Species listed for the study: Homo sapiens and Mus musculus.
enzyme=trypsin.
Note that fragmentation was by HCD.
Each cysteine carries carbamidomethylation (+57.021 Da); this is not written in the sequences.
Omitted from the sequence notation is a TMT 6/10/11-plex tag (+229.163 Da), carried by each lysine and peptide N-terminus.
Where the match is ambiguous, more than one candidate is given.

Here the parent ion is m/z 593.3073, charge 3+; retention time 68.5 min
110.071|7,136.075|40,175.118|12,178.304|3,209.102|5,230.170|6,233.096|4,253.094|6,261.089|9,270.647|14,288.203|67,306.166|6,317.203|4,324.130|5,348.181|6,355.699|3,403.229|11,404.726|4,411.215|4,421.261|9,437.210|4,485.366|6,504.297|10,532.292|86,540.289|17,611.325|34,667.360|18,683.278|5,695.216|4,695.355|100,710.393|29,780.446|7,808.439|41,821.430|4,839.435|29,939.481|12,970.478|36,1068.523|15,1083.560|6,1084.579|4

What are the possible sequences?
SSQYLMEVAHDLR [high, 99%]

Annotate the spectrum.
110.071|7 [H immonium],136.075|40 [Y immonium],175.118|12 [y1],178.304|3 [unassigned],209.102|5 [int AH],230.170|6 [intact tag],233.096|4 [int ME-CO],253.094|6 [int HD],261.089|9 [int ME],270.647|14 [y4²⁺],288.203|67 [y2],306.166|6 [y5²⁺],317.203|4 [b1],324.130|5 [int AHD],348.181|6 [unassigned],355.699|3 [y6²⁺],403.229|11 [y3],404.726|4 [unassigned],411.215|4 [y7-H2O²⁺],421.261|9 [unassigned],437.210|4 [unassigned],485.366|6 [unassigned],504.297|10 [a3],532.292|86 [b3],540.289|17 [y4],611.325|34 [y5],667.360|18 [a4],683.278|5 [unassigned],695.216|4 [unassigned],695.355|100 [b4],710.393|29 [y6],780.446|7 [a5],808.439|41 [b5],821.430|4 [y7-H2O],839.435|29 [y7],939.481|12 [b6],970.478|36 [y8],1068.523|15 [b7],1083.560|6 [y9],1084.579|4 [unassigned]

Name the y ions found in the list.
y1, y2, y3, y4, y5, y6, y7, y8 and y9.

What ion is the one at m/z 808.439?
The peak at m/z 808.439 comes from b5, that is, the first 5 residues (SSQYL), charge 1+.